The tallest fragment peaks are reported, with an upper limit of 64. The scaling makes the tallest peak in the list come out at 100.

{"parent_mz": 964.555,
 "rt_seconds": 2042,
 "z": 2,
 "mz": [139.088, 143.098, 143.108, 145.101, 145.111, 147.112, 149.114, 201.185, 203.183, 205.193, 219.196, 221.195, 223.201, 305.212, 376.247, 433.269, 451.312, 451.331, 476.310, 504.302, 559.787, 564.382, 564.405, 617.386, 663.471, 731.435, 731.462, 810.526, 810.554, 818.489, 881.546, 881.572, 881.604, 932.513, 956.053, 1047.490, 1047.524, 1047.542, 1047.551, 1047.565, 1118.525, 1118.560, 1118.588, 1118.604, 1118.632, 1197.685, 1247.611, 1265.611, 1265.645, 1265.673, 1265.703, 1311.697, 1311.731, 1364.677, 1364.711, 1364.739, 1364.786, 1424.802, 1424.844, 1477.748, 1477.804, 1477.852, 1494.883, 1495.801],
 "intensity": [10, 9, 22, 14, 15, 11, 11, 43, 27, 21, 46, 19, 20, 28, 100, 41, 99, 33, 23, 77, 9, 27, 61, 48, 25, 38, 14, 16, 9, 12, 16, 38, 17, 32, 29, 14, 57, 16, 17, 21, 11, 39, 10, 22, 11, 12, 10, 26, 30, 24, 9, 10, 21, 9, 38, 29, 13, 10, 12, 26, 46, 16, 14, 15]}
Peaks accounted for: 451.312 y(1) +K[iTRAQ8plex] | 564.405 y(2) +L | 663.471 y(3) +V | 810.526 y(4) +F | 881.572 y(5) +A | 1197.685 y(8) +SND | 1311.731 y(9) +N | 1424.802 y(10) +L | 376.247 b(1) +[iTRAQ8plex]-A | 433.269 b(2) +G | 504.302 b(3) +A | 617.386 b(4) +L | 731.435 b(5) +N | 932.513 b(7) +SN | 1047.542 b(8) +D | 1118.588 b(9) +A | 1265.645 b(10) +F | 1364.711 b(11) +V | 1477.804 b(12) +L | 1477.852 y(11)-H2O | 1247.611 b(10)-H2O | 476.310 a(3) | 956.053 precursor-NH3(2+) | 305.212 intact tag
Proposed peptide: [iTRAQ8plex]-AGALNSNDAFVLK[iTRAQ8plex] [very high]
Modifications: an iTRAQ 8-plex tag on the N-terminus and an iTRAQ 8-plex tag on K13; Molecular formula: C72[13C]14H142N22[15N]2O25; Theoretical neutral mass: 1927.0988 Da; Intensity explained: 53%; Backbone bonds with an ion: 11 of 12; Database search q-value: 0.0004

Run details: Sample from Felis catus. Sample conditions: time: 7 days post-infection. Protein digestion was performed with trypsin. The experiment used TripleTOF 5600 as its mass spectrometer.